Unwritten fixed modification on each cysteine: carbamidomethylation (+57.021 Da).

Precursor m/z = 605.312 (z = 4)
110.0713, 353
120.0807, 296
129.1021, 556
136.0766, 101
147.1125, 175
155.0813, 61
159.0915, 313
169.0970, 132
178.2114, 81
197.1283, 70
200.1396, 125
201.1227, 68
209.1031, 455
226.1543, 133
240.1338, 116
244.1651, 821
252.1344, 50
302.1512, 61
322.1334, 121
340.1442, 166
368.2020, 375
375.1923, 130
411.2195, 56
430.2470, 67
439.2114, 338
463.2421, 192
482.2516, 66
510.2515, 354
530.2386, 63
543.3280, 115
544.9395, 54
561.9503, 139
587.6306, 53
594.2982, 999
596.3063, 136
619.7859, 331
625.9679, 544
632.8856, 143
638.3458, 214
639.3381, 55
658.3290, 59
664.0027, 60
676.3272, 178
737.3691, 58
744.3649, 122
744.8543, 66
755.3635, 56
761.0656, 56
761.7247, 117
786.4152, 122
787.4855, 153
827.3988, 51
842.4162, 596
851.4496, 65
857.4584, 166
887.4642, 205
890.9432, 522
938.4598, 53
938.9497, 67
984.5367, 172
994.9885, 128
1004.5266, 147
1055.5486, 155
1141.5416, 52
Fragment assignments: 147.11 is y1, 244.17 is y2, 430.25 is y3, 543.33 is y4, 786.42 is y6, 857.46 is y7, 1004.53 is y8, 744.36 is y12++, 842.42 is y14++, 561.95 is y14+++, 890.94 is y15++, 594.30 is y15+++, 737.37 is y19+++, 761.07 is y20+++, 209.10 is b2, 340.14 is b3, 439.21 is b4, 510.25 is b5, 638.35 is b6, 368.20 is b7++, 639.34 is b12++, 544.94 is b15+++, 587.63 is b16+++, 938.46 is b17++, 625.97 is b17+++, 994.99 is b18++, 129.10 is y1-H2O, 226.15 is y2-H2O, 322.13 is b3-H2O, 411.22 is a4, 482.25 is a5, 197.13 is internal PV, 200.14 is internal AK, 302.15 is internal AMV, 110.07 is imm. H, 120.08 is imm. F, 159.09 is imm. W, 744.85 is y12++ 13C, 938.95 is b17++ 13C
Best match: HAMVAKPPVVCSHFAQDLWPK
Match probability: 99%
Mods: only the fixed ones | Chemical formula: C111H168N30O27S2 | Calculated monoisotopic mass: 2417.2137 Da | Intensity explained: 76% | Bonds covered: 17 of 20 | Measured neutral mass: 2417.219 Da | Residues whose order the peaks leave open: P8-V9, V10-S12

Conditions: Recorded for this sample: run type: standard; material: synthetic tryptic peptide pool. The instrument in this experiment was Orbitrap Fusion ETD; ions were fragmented by HCD. Material: synthetic peptides.